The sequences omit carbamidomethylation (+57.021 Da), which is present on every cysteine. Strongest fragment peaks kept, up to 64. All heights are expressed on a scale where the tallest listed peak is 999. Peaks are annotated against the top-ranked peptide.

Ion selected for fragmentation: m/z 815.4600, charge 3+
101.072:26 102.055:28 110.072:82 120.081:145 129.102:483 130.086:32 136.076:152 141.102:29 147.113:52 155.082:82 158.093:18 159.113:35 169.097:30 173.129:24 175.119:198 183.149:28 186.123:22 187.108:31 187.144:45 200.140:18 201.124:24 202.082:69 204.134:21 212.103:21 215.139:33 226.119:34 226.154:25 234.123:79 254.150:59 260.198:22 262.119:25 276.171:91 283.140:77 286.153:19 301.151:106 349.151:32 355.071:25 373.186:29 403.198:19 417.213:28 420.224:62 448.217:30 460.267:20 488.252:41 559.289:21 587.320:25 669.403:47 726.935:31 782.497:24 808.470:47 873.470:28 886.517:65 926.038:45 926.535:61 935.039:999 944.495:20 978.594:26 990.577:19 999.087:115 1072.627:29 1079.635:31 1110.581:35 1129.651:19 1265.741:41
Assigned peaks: 175.119 [y1], 669.403 [y6], 782.497 [y7], 726.935 [y14²⁺], 808.470 [y15²⁺], 886.517 [y17²⁺], 935.039 [y18²⁺], 999.087 [y19²⁺], 1072.627 [y20²⁺], 1129.651 [y21²⁺], 187.108 [b2], 301.151 [b3], 448.217 [b4], 158.093 [y1-NH3], 978.594 [y9-NH3], 1079.635 [y10-NH3], 1265.741 [y12-NH3], 926.038 [y18-H2O²⁺], 926.535 [y18-NH3²⁺], 990.577 [y19-NH3²⁺], 169.097 [b2-H2O], 283.140 [b3-H2O], 559.289 [b5-NH3], 488.252 [b9-NH3²⁺], 159.113 [a2], 420.224 [a4], 155.082 [internal PG], 173.129 [internal VT-CO], 201.124 [internal VT], 202.082 [internal SN], 226.119 [internal PQ], 226.154 [internal KP], 234.123 [internal NF-CO], 254.150 [internal PGV], 262.119 [internal NF], 276.171 [internal FK], 349.151 [internal SNF], 417.213 [internal PGVY], 587.320 [internal PGVYAV], 101.072 [immonium Q], 120.081 [immonium F], 136.076 [immonium Y]
First choice: VSNFKPGVYAVSVTGRLPQGIVR
Match probability: 90%
Mods: none
Theoretical neutral mass: 2443.3700 Da
Explained intensity: 74%
Cleavages seen: 10 of 22
Precursor neutral mass: 2443.358 Da
Residues whose order the peaks leave open: V1-S2, G7-V8, A10-R16, P18-V22

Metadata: The biological material was derived from Homo sapiens. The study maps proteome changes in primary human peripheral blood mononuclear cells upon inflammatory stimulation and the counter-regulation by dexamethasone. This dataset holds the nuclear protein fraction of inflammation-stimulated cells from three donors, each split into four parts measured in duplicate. Sample conditions: material: peripheral blood mononuclear cells; treatment: inflammatory stimulation; extract: nuclear proteins; method: Q Exactive LC-MS/MS. Enzyme used for proteolysis: trypsin. Acquired with HCD fragmentation.